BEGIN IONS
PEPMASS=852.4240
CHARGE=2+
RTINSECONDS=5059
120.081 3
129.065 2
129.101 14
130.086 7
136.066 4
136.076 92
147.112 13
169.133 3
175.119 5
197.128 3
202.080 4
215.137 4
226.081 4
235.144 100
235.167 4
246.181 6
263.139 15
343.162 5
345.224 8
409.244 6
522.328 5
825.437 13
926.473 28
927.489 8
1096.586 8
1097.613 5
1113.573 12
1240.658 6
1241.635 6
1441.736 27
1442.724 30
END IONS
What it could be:
#1 YVGGSGSGLTSESLYVK - almost certain
Modifications: none; Elemental formula: C75H118N18O27; Precursor error: -4.7 ppm; Explained intensity: 70%; Backbone bonds with an ion: 8 of 16; Order not fixed by the main ion series: Y1-V2, G3-S7, G8-L9, S11-S13
Labelled peaks:
  147.112 y1 +K
  246.181 y2 +V
  409.244 y3 +Y
  522.328 y4 +L
  825.437 y7 +SES
  926.473 y8 +T
  1096.586 y10 +GL
  263.139 b2 +YV
  129.101 y1-H2O
  130.086 y1-NH3
  235.144 a2
  197.128 LT-H2O internal
  215.137 LT internal
  136.076 imm. Y

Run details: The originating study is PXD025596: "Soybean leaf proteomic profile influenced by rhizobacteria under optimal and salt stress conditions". Material from Glycine max was analysed. Sample details: material: leaf; setting: growth chamber, vermiculite; time: 28 days after planting. The enzyme used for digestion was trypsin. MS/MS acquired on Q Exactive HF.